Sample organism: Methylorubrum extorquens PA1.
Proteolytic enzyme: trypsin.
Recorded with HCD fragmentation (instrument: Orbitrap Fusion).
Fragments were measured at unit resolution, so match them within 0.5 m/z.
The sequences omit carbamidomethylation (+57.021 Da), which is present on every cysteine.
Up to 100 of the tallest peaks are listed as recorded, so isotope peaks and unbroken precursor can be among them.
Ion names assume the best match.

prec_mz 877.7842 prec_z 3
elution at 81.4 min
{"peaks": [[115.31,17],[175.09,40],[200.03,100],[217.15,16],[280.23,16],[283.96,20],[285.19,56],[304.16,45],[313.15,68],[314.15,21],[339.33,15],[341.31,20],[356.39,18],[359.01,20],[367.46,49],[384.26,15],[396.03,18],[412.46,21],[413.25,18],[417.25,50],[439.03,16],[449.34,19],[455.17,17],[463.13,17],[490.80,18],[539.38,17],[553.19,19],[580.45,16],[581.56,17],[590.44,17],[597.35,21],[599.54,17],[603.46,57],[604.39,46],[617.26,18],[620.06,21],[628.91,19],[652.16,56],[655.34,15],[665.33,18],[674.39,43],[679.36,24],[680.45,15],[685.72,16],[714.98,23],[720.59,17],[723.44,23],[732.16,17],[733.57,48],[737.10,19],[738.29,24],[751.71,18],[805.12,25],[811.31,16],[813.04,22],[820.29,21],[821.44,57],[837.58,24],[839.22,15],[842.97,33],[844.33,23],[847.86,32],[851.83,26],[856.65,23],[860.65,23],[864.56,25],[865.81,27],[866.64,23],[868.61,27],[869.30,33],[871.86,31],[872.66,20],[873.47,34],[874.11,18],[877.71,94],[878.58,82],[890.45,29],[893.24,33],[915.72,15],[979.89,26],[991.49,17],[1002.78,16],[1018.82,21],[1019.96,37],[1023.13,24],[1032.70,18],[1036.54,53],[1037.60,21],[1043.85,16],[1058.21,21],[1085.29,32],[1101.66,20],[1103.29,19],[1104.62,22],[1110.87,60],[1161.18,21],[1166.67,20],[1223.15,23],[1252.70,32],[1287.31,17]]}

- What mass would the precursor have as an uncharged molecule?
  2630.331 Da = 3 × (m/z − 1.00728).

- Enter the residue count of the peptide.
  Residue count: 24.

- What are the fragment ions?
  175.09 = y(1) +R; 304.16 = y(2) +E; 417.25 = y(3) +L; 603.46 = y(4) +W; 674.39 = y(5) +A; 821.44 = y(6) +F; 1036.54 = y(8) +SQ; 1252.70 = y(10) +SE; 1110.87 = y(19)++; 200.03 = b(3) +AAG; 313.15 = b(4) +L; 597.35 = b(7) +VNA; 590.44 = b(12)++; 1104.62 = b(11)-H2O; 384.26 = a(5); 871.86 = p-H2O+++; 1037.60 = y(8) isotope

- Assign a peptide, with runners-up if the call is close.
  AAGLVNAKPWNGSLSESQFAWLER
Assignment confidence: firm
Runners-up: none

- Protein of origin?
  Metallophosphoesterase (KEC54_14405, A0AAX3W8Q7), residues 170 to 193 (not unique: other genes encoding it, 1).

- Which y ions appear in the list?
  y1, y2, y3, y4, y5, y6, y8, y10 and y19.